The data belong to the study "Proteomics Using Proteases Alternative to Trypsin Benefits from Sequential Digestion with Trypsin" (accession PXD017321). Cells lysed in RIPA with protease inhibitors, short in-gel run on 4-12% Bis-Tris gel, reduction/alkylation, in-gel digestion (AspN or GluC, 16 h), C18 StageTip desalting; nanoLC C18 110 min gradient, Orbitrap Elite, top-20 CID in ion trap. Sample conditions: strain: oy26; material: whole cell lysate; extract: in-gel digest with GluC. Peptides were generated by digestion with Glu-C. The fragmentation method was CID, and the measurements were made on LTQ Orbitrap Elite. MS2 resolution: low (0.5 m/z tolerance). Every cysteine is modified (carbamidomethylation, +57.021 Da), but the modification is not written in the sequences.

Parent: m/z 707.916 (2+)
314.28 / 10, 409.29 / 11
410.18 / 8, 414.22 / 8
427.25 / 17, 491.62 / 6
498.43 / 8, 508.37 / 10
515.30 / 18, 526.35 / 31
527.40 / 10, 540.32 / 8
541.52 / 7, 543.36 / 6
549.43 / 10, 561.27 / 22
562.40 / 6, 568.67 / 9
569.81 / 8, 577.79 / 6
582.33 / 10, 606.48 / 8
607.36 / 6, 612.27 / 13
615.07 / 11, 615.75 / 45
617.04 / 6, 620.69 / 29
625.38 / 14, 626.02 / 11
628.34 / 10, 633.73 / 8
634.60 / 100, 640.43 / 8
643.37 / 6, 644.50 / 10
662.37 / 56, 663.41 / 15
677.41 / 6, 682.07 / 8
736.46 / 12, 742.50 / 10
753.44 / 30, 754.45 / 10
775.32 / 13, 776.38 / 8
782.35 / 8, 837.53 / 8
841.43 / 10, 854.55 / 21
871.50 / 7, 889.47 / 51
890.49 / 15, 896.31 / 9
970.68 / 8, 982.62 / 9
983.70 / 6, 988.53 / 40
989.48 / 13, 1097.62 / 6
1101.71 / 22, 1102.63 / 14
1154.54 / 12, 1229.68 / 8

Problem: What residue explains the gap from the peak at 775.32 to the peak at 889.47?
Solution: The observed gap, 114.15, agrees with the residue mass of asparagine (N), 114.04.

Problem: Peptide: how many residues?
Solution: Peptide length = 13 residues.

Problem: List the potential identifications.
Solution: GKKLVNITKDGLE (99%)

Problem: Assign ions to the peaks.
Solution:
| m/z | ion |
|---|---|
| 314.28 | b3 |
| 409.29 | b4-H2O |
| 427.25 | b4 |
| 498.43 | a5 |
| 508.37 | b5-H2O |
| 526.35 | b5 |
| 527.40 | b5 iso1 |
| 543.36 | y5-H2O |
| 549.43 | b10^2 |
| 561.27 | y5 |
| 562.40 | y5 iso1 |
| 577.79 | b11^2 |
| 615.75 | y11^2 |
| 634.60 | b12^2 |
| 640.43 | b6 |
| 662.37 | y6 |
| 663.41 | y6 iso1 |
| 736.46 | b7-NH3 |
| 753.44 | b7 |
| 754.45 | b7 iso1 |
| 775.32 | y7 |
| 776.38 | y7 iso1 |
| 837.53 | b8-NH3 |
| 854.55 | b8 |
| 871.50 | y8-H2O |
| 889.47 | y8 |
| 890.49 | y8 iso1 |
| 982.62 | b9 |
| 983.70 | b9 iso1 |
| 988.53 | y9 |
| 989.48 | y9 iso1 |
| 1097.62 | b10 |
| 1101.71 | y10 |
| 1102.63 | y10 iso1 |
| 1154.54 | b11 |
| 1229.68 | y11 |

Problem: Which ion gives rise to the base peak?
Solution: m/z 634.60 = b12^2; the first 12 residues (GKKLVNITKDGL), charge 2+.

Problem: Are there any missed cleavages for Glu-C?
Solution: No missed sites.

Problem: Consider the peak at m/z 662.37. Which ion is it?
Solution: The ion at m/z 662.37 is y6, corresponding to the last 6 residues (TKDGLE), charge 1+.

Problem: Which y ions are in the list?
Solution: y5, y6, y7, y8, y9, y10 and y11.